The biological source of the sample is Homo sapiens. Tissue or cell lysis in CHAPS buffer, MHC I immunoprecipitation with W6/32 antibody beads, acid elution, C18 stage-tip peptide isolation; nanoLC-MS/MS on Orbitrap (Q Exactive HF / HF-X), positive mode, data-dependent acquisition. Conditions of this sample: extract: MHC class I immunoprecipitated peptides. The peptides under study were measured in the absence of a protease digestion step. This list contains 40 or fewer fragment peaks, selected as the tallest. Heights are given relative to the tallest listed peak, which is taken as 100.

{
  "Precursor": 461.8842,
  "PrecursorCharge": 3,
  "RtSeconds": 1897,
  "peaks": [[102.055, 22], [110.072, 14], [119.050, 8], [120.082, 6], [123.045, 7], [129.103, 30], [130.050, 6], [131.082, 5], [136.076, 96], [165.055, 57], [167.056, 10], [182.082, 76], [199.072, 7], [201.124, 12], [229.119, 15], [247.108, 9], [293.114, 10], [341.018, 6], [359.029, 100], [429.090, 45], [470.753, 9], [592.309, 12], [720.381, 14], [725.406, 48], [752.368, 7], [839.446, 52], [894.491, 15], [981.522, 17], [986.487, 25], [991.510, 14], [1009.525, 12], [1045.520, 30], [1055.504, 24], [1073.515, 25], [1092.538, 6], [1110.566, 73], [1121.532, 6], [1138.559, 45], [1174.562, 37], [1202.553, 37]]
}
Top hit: RSIRPDNM[Oxidation]SEY (very strong, 99%)
Modified residues: oxidation on M8
Calculated mass: 1382.6249 Da
Precursor error: +4.3 ppm
Backbone bonds with an ion: 5 of 10
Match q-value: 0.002
Observed mass: 1382.631 Da
Stretches of unproven order: R1-D6
Fragment assignments: 136.076 imm. Y, 182.082 y1, 839.446 b7, 725.406 b6, 1138.559 b10-CH4SO, 1174.562 a10, 1202.553 b10, 1045.520 a9, 986.487 b8, 1073.515 b9, 1055.504 b9-H2O, 102.055 imm. E, 1009.525 b9-CH4SO, 293.114 y2-H2O